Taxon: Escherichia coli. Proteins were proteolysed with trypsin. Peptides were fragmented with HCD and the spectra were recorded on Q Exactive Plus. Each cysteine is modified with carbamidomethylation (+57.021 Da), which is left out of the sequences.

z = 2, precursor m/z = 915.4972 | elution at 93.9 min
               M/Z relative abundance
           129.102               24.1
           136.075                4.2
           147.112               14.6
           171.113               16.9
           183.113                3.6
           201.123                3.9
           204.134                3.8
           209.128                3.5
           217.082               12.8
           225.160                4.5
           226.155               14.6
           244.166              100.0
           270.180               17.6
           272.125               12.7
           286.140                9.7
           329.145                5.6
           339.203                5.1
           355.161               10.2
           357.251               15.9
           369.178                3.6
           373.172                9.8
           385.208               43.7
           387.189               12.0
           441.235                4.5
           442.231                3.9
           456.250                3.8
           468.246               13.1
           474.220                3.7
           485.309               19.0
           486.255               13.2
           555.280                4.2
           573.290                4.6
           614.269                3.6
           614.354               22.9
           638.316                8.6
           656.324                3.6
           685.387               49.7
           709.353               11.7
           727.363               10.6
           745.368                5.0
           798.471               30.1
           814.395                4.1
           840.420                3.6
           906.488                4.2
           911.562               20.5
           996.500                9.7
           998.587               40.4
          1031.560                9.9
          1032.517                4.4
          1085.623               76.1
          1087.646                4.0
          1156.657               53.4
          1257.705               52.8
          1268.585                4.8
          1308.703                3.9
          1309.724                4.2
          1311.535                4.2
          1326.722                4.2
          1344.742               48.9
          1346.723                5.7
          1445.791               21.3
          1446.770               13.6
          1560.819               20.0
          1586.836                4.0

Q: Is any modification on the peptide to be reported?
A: Modifications to report: none.

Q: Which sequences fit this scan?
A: LGVDTSTASSLLAEQLPK
Confidence in the match: 0.99

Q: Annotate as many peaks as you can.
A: 129.102 (y(1)-H2O); 147.112 (y(1)); 171.113 (b(2)); 183.113 (internal SL-H2O); 201.123 (internal SL); 217.082 (internal DT); 226.155 (y(2)-H2O); 244.166 (y(2)); 270.180 (b(3)); 272.125 (internal GVD); 329.145 (internal AEQ); 339.203 (internal QLP); 357.251 (y(3)); 373.172 (internal GVDT); 385.208 (b(4)); 442.231 (internal LAEQ); 468.246 (b(5)-H2O); 485.309 (y(4)); 486.255 (b(5)); 555.280 (b(6)-H2O); 573.290 (b(6)); 614.354 (y(5)); 656.324 (b(7)-H2O); 685.387 (y(6)); 727.363 (b(8)-H2O); 745.368 (b(8)); 798.471 (y(7)); 814.395 (b(9)-H2O); 906.488 (precursor-H2O 2+); 911.562 (y(8)); 998.587 (y(9)); 1032.517 (b(11)); 1085.623 (y(10)); 1156.657 (y(11)); 1257.705 (y(12)); 1326.722 (y(13)-H2O); 1344.742 (y(13)); 1445.791 (y(14)); 1560.819 (y(15)); 1586.836 (b(16))

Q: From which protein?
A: Uncharacterized protein YidB (yidB, P09996), residues 82 to 99.